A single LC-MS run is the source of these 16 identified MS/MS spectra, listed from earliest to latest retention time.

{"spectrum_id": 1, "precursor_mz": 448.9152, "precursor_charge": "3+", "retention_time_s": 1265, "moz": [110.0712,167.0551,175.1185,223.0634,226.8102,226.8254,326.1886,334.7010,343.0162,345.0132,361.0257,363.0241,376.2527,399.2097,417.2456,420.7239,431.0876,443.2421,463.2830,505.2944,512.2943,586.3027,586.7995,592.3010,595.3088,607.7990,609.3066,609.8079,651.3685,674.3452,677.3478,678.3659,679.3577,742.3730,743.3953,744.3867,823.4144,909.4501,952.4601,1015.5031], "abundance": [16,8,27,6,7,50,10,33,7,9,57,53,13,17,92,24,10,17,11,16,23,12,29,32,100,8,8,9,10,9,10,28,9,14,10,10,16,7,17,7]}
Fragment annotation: 175.1185 is y1 +R, 399.2097 is y3 +HS, 512.2943 is y4 +L, 334.7010 is y5^2 +R, 420.7239 is y7^2 +GD, 376.2527 is b1 +(+304.21)-A, 505.2944 is b2 +E, 677.3478 is b4 +GD, 651.3685 is y5-NH3, 326.1886 is y5-NH3^2, 823.4144 is y7-NH3, 952.4601 is y8-NH3, 443.2421 is prec-NH3^3, 110.0712 is imm H
Best match: (+304.21)-AEGDRLHSR
Confidence: secure
Not ruled out: none in contention
Share of listed intensity explained: 29%

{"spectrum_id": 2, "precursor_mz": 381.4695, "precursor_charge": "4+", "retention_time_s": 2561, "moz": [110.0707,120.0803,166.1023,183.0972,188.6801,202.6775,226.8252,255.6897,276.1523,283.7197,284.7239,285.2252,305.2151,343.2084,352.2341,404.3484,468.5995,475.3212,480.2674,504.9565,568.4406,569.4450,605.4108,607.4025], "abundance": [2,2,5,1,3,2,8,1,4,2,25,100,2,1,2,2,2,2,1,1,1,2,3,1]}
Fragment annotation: 343.2084 is y3 +PAR, 480.2674 is y4 +H, 475.3212 is b2 +(+304.21)-LG, 110.0707 is imm H, 120.0803 is imm F, 305.2151 is tag ion
Best match: (+304.21)-LGFNAVHHPAR
Confidence: probable
Not ruled out: none in contention
Share of listed intensity explained: 6%

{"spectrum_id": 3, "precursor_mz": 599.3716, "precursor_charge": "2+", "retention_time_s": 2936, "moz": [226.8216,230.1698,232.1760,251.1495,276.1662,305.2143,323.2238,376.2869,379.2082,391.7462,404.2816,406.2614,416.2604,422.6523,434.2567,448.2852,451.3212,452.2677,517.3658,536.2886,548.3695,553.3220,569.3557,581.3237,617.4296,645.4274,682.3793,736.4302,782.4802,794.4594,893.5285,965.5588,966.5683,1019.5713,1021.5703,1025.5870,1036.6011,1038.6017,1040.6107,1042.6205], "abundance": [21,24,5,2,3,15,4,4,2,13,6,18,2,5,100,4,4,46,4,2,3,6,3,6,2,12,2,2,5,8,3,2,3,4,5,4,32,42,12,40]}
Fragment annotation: 416.2604 is y4, 553.3220 is y5 +H, 794.4594 is y7 +LQ, 404.2816 is b1 +(+304.21)-V, 517.3658 is b2 +L, 645.4274 is b3 +Q, 782.4802 is b4 +H, 391.7462 is b4^2, 448.2852 is b5^2 +I, 536.2886 is y5-NH3, 376.2869 is a1, 617.4296 is a3, 305.2143 is tag ion
Best match: (+304.21)-VLQHIAGR
Confidence: probable
Not ruled out: none in contention
Share of listed intensity explained: 17%

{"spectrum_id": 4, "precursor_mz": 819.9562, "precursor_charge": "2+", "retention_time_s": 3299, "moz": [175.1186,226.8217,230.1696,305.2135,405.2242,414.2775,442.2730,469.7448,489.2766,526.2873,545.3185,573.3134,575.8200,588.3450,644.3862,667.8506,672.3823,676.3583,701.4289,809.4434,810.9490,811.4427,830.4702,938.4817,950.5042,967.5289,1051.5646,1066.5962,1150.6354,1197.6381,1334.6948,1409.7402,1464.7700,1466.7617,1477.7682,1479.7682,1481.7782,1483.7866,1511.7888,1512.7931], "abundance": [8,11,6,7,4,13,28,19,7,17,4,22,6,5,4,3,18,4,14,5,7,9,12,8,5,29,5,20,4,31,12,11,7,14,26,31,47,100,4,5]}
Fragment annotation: 175.1186 is y1 +R, 489.2766 is y4 +SNL, 588.3450 is y5 +V, 701.4289 is y6 +L, 830.4702 is y7 +E, 967.5289 is y8 +H, 1066.5962 is y9 +V, 1197.6381 is y10 +M, 442.2730 is b1 +(+304.21)-H, 573.3134 is b2 +M, 672.3823 is b3 +V, 809.4434 is b4 +H, 938.4817 is b5 +E, 469.7448 is b5^2, 1051.5646 is b6 +L, 526.2873 is b6^2, 1150.6354 is b7 +V, 575.8200 is b7^2, 676.3583 is b9^2 +SN, 950.5042 is y8-NH3, 667.8506 is b9-NH3^2, 414.2775 is a1, 545.3185 is a2, 644.3862 is a3, 810.9490 is prec-H2O^2, 811.4427 is prec-NH3^2, 305.2135 is tag ion
Best match: (+304.21)-HMVHELVSNLR
Confidence: secure
Not ruled out: none in contention
Share of listed intensity explained: 53%

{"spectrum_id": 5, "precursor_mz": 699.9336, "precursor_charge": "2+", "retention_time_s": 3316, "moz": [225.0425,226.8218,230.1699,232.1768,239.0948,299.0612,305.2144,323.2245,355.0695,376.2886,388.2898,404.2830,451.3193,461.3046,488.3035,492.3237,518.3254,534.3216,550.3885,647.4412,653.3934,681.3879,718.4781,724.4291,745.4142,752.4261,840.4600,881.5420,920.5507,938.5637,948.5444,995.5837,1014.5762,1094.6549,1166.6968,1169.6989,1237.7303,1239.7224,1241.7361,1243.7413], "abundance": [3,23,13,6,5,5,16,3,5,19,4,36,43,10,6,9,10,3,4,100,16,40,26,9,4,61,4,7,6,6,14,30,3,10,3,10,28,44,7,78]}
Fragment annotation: 451.3193 is y1 +K(+304.21), 550.3885 is y2 +V, 647.4412 is y3 +P, 718.4781 is y4 +A, 881.5420 is y5 +Y, 938.5637 is y6 +G, 995.5837 is y7 +G, 404.2830 is b1 +(+304.21)-V, 461.3046 is b2 +G, 518.3254 is b3 +G, 681.3879 is b4 +Y, 752.4261 is b5 +A, 948.5444 is b7 +PV, 376.2886 is a1, 653.3934 is a4, 724.4291 is a5, 920.5507 is a7, 305.2144 is tag ion
Best match: (+304.21)-VGGYAPVK(+304.21)
Confidence: secure
Not ruled out: none in contention
Share of listed intensity explained: 62%

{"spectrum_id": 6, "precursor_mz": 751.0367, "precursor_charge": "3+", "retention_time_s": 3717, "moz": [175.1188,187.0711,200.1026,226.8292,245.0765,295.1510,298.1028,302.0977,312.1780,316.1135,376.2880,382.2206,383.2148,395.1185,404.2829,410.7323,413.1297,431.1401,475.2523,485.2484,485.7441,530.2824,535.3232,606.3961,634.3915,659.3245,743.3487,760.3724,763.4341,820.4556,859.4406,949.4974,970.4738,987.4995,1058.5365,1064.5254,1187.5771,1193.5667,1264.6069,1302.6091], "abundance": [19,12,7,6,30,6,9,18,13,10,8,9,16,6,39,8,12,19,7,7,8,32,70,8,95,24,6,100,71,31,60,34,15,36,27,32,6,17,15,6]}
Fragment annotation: 175.1188 is y1 +R, 312.1780 is y2 +H, 383.2148 is y3 +A, 530.2824 is y4 +F, 659.3245 is y5 +E, 760.3724 is y6 +T, 859.4406 is y7 +V, 987.4995 is y8 +Q, 1058.5365 is y9 +A, 1187.5771 is y10 +E, 1302.6091 is y11 +D, 404.2829 is b1 +(+304.21)-V, 535.3232 is b2 +M, 634.3915 is b3 +V, 763.4341 is b4 +E, 820.4556 is b5 +G, 949.4974 is b6 +E, 1064.5254 is b7 +D, 1193.5667 is b8 +E, 1264.6069 is b9 +A, 295.1510 is y2-NH3, 743.3487 is y6-NH3, 970.4738 is y8-NH3, 485.2484 is y8-H2O^2, 485.7441 is y8-NH3^2, 376.2880 is a1, 606.3961 is a3, 187.0711 is EG internal, 200.1026 is AQ internal, 245.0765 is ED internal, 298.1028 is EGE-H2O internal, 302.0977 is GED internal, 316.1135 is EGE internal, 431.1401 is EGED internal
Best match: (+304.21)-VMVEGEDEAQVTEFAHR
Confidence: secure
Not ruled out: none in contention
Share of listed intensity explained: 95%

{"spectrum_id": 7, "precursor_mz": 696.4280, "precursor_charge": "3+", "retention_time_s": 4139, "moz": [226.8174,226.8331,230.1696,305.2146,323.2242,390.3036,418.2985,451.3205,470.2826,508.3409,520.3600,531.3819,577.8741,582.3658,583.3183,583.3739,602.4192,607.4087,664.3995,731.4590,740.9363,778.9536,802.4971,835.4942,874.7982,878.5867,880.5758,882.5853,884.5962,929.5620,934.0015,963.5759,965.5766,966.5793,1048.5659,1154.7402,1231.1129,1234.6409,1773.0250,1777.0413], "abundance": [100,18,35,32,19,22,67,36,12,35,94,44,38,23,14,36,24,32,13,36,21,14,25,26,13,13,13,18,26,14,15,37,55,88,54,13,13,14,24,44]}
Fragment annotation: 451.3205 is y1 +K(+304.21), 508.3409 is y2 +G, 607.4087 is y3 +V, 520.3600 is y4^2 +K(+304.21), 1154.7402 is y5 +D, 577.8741 is y5^2, 778.9536 is y9^2, 835.4942 is y10^2 +I, 418.2985 is b1 +(+304.21)-L, 531.3819 is b2 +I, 602.4192 is b3 +A, 731.4590 is b4 +E, 802.4971 is b5 +A, 1048.5659 is b7 +MD, 740.9363 is b8^2 +K(+304.21), 390.3036 is a1, 305.2146 is tag ion
Best match: (+304.21)-LIAEAMDK(+304.21)VGK(+304.21)
Confidence: secure
Not ruled out: none in contention
Share of listed intensity explained: 48%

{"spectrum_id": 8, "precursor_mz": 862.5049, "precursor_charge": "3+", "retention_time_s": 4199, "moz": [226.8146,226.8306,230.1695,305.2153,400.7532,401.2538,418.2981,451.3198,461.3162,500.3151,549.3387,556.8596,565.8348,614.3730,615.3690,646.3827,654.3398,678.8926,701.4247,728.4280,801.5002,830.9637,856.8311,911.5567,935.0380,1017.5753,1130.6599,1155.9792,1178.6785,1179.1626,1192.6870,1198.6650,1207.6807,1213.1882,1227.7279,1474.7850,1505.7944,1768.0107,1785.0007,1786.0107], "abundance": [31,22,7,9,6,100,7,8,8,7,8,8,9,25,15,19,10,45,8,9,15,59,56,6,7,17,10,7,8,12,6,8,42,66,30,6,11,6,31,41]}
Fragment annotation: 801.5002 is y4, 401.2538 is y4^2, 1017.5753 is y6 +TD, 1130.6599 is y7 +I, 565.8348 is y7^2, 615.3690 is y8^2 +V, 461.3162 is b1 +(+304.21)-R, 500.3151 is b7^2, 556.8596 is b8^2 +L, 1227.7279 is b9 +D, 614.3730 is b9^2, 678.8926 is b10^2 +E, 728.4280 is b11^2 +V, 1785.0007 is b14 +ITD, 701.4247 is b4-NH3, 911.5567 is b6-NH3, 856.8311 is prec-NH3^3, 305.2153 is tag ion, 1786.0107 is b14 isotope
Best match: (+304.21)-RGSLPIALDEVITDGHK(+304.21)R
Confidence: probable
Not ruled out: none in contention
Share of listed intensity explained: 56%

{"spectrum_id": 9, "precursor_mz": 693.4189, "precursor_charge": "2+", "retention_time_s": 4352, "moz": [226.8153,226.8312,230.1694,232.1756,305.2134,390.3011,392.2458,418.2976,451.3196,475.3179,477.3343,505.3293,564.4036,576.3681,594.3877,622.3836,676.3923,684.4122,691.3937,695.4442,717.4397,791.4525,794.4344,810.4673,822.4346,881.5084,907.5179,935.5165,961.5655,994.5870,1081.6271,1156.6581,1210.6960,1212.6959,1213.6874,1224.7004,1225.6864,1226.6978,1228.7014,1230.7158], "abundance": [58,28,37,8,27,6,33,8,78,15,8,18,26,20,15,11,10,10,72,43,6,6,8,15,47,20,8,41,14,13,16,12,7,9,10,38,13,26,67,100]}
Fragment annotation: 451.3196 is y1 +K(+304.21), 564.4036 is y2 +I, 695.4442 is y3 +M, 810.4673 is y4 +D, 881.5084 is y5 +A, 994.5870 is y6 +L, 392.2458 is b1 +(+304.21)-S, 505.3293 is b2 +L, 576.3681 is b3 +A, 691.3937 is b4 +D, 822.4346 is b5 +M, 935.5165 is b6 +I, 477.3343 is a2, 794.4344 is a5, 907.5179 is a6, 684.4122 is prec-H2O^2, 305.2134 is tag ion
Best match: (+304.21)-SLADMIK(+304.21)
Confidence: secure
Not ruled out: none in contention
Share of listed intensity explained: 48%

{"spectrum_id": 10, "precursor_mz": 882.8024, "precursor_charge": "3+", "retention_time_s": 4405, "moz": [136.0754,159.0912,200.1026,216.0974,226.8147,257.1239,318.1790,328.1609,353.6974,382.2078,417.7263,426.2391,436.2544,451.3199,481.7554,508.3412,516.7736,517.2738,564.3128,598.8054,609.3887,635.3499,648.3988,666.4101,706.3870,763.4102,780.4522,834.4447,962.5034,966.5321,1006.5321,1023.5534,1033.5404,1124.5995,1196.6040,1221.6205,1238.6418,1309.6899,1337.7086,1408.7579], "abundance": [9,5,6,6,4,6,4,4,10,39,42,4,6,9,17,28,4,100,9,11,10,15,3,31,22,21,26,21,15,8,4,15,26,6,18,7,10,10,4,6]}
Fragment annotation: 451.3199 is y1 +K(+304.21), 508.3412 is y2 +G, 609.3887 is y3 +T, 666.4101 is y4 +G, 780.4522 is y5 +N, 966.5321 is y6 +W, 1023.5534 is y7 +G, 1124.5995 is y8 +T, 1238.6418 is y9 +N, 1337.7086 is y10 +V, 1006.5321 is y17^2, 436.2544 is b1 +(+304.21)-M, 564.3128 is b2 +Q, 635.3499 is b3 +A, 706.3870 is b4 +A, 763.4102 is b5 +G, 834.4447 is b6 +A, 962.5034 is b7 +Q, 1033.5404 is b8 +A, 1196.6040 is b9 +Y, 1309.6899 is b10 +L, 1408.7579 is b11 +V, 648.3988 is y4-H2O, 1221.6205 is y9-NH3, 200.1026 is QA internal, 216.0974 is NT internal, 257.1239 is GAQ internal, 328.1609 is QAAG internal, 136.0754 is imm Y, 159.0912 is imm W
Best match: (+304.21)-MQAAGAQAYLVNTGWNGTGK(+304.21)
Confidence: secure
Not ruled out: none in contention
Share of listed intensity explained: 61%

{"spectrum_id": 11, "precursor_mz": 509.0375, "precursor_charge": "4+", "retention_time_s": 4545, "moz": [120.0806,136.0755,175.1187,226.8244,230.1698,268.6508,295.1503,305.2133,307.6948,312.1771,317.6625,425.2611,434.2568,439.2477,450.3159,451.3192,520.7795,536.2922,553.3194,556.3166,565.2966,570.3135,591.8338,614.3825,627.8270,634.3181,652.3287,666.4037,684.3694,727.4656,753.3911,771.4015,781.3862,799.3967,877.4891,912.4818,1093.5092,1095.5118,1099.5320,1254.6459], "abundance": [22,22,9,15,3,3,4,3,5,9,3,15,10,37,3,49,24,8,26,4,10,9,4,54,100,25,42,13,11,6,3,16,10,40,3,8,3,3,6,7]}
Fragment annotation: 175.1187 is y1 +R, 312.1771 is y2 +H, 425.2611 is y3 +I, 553.3194 is y4 +Q, 666.4037 is y5 +L, 877.4891 is b5, 439.2477 is b5^2, 520.7795 is b6^2 +Y, 570.3135 is b7^2 +V, 1254.6459 is b8 +D, 627.8270 is b8^2, 684.3694 is b9^2 +I, 295.1503 is y2-NH3, 536.2922 is y4-NH3, 268.6508 is y4-NH3^2, 136.0755 is imm Y, 305.2133 is tag ion
Best match: (+304.21)-RLGMDYVDILQIHR
Confidence: secure
Not ruled out: none in contention
Share of listed intensity explained: 47%

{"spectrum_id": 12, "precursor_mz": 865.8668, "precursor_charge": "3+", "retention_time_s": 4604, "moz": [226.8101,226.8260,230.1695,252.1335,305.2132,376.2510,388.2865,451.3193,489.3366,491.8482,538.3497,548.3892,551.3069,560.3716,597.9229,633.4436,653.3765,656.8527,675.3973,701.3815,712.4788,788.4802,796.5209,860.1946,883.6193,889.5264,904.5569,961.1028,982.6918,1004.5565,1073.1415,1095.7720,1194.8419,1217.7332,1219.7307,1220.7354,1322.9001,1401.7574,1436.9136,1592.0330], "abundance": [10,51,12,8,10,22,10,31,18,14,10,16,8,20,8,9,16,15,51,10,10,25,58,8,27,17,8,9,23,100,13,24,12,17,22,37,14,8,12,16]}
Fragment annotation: 451.3193 is y1 +K(+304.21), 883.6193 is y2 +K(+304.21), 982.6918 is y3 +V, 491.8482 is y3^2, 1095.7720 is y4 +I, 548.3892 is y4^2, 1194.8419 is y5 +V, 597.9229 is y5^2, 633.4436 is y6^2 +A, 1322.9001 is y7 +G, 712.4788 is y8^2 +T, 1592.0330 is y10 +PA, 796.5209 is y10^2, 904.5569 is y12^2 +TD, 961.1028 is y13^2 +I, 376.2510 is b1 +(+304.21)-A, 489.3366 is b2 +L, 560.3716 is b3 +A, 675.3973 is b4 +D, 788.4802 is b5 +I, 889.5264 is b6 +T, 1004.5565 is b7 +D, 1401.7574 is b12, 1073.1415 is b16^2, 860.1946 is prec-NH3^3, 305.2132 is tag ion
Best match: (+304.21)-ALADITDPATGAVIVK(+304.21)K(+304.21)
Confidence: secure
Not ruled out: none in contention
Share of listed intensity explained: 71%

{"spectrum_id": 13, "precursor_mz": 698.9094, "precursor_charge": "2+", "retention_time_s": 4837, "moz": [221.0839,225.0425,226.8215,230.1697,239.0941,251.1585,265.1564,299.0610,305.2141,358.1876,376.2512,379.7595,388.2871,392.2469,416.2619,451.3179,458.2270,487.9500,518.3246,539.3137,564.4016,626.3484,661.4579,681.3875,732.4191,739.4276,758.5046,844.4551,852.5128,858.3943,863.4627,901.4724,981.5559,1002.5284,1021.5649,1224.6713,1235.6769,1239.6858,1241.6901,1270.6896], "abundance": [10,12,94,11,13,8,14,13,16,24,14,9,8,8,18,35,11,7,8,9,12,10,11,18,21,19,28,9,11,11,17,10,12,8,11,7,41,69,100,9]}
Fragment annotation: 416.2619 is y3 +QLR, 1021.5649 is y8, 376.2512 is b1 +(+304.21)-A, 539.3137 is b2 +Y, 626.3484 is b3 +S, 739.4276 is b4 +L, 852.5128 is b5 +L, 981.5559 is b6 +E, 305.2141 is tag ion
Best match: (+304.21)-AYSLLEQLR
Confidence: probable
Not ruled out: none in contention
Share of listed intensity explained: 15%

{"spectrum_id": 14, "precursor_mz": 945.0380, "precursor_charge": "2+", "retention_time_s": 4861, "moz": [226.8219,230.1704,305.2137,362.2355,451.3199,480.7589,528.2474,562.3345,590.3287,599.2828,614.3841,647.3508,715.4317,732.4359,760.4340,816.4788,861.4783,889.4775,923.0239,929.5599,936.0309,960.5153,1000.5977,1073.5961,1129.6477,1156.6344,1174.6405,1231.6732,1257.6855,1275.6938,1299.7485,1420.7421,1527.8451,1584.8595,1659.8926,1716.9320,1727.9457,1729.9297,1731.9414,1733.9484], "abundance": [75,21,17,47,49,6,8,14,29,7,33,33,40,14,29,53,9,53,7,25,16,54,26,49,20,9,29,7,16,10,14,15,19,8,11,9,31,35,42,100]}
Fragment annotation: 451.3199 is y1 +K(+304.21), 614.3841 is y2 +Y, 715.4317 is y3 +T, 816.4788 is y4 +T, 929.5599 is y5 +L, 1000.5977 is y6 +A, 1129.6477 is y7 +E, 1299.7485 is y9 +GL, 1527.8451 is y11 +PM, 362.2355 is b1 +(+304.21)-G, 590.3287 is b3 +PM, 647.3508 is b4 +G, 760.4340 is b5 +L, 889.4775 is b6 +E, 960.5153 is b7 +A, 1073.5961 is b8 +L, 1174.6405 is b9 +T, 1275.6938 is b10 +T, 1156.6344 is b9-H2O, 1257.6855 is b10-H2O, 1420.7421 is b11-H2O, 562.3345 is a3, 732.4359 is a5, 861.4783 is a6, 936.0309 is prec-H2O^2, 528.2474 is PMGLE internal, 599.2828 is PMGLEA internal, 305.2137 is tag ion
Best match: (+304.21)-GPMGLEALTTYK(+304.21)
Confidence: secure
Not ruled out: none in contention
Share of listed intensity explained: 68%

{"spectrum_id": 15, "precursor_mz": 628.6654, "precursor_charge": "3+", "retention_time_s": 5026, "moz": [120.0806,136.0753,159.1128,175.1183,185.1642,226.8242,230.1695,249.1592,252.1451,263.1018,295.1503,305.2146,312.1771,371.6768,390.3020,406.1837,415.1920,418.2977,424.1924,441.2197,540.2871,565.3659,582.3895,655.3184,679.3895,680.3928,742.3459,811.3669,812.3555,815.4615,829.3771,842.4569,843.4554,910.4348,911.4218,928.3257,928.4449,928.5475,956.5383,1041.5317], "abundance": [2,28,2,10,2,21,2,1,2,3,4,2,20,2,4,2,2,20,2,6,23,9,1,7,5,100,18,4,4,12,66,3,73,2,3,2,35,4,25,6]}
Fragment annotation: 175.1183 is y1 +R, 312.1771 is y2 +H, 441.2197 is y3 +E, 540.2871 is y4 +V, 655.3184 is y5 +D, 742.3459 is y6 +S, 371.6768 is y6^2, 829.3771 is y7 +S, 415.1920 is y7^2, 928.4449 is y8 +V, 1041.5317 is y9 +L, 418.2977 is b1 +(+304.21)-I, 565.3659 is b2 +F, 680.3928 is b3 +D, 843.4554 is b4 +Y, 956.5383 is b5 +L, 295.1503 is y2-NH3, 424.1924 is y3-NH3, 811.3669 is y7-H2O, 812.3555 is y7-NH3, 406.1837 is y7-H2O^2, 910.4348 is y8-H2O, 911.4218 is y8-NH3, 390.3020 is a1, 815.4615 is a4, 928.5475 is a5, 263.1018 is FD internal, 120.0806 is imm F, 136.0753 is imm Y, 305.2146 is tag ion
Best match: (+304.21)-IFDYLVSSDVEHR
Confidence: secure
Not ruled out: none in contention
Share of listed intensity explained: 92%

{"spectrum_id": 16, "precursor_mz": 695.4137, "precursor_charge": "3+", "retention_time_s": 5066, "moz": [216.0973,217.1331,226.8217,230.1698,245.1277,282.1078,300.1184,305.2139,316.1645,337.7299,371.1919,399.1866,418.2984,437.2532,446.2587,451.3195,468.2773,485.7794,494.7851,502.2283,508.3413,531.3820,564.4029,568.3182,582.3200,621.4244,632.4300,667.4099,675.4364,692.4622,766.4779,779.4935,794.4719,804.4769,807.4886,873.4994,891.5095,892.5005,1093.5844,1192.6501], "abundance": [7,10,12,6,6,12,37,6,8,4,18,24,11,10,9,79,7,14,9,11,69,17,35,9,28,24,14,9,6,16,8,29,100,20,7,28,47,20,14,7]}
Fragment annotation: 451.3195 is y1 +K(+304.21), 564.4029 is y2 +I, 692.4622 is y3 +Q, 779.4935 is y4 +S, 468.2773 is b1 +(+304.21)-Y, 582.3200 is b2 +N, 794.4719 is b4 +LV, 1093.5844 is b7 +PSD, 1192.6501 is b8 +V, 675.4364 is y3-NH3, 667.4099 is a3, 766.4779 is a4, 216.0973 is SQ internal, 282.1078 is PSD-H2O internal, 300.1184 is PSD internal, 399.1866 is VPSD internal, 305.2139 is tag ion
Best match: (+304.21)-YNLVPSDVISQIK(+304.21)
Confidence: secure
Not ruled out: none in contention
Share of listed intensity explained: 53%

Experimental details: The enzyme used for digestion was trypsin. Instrument: Orbitrap Fusion Lumos.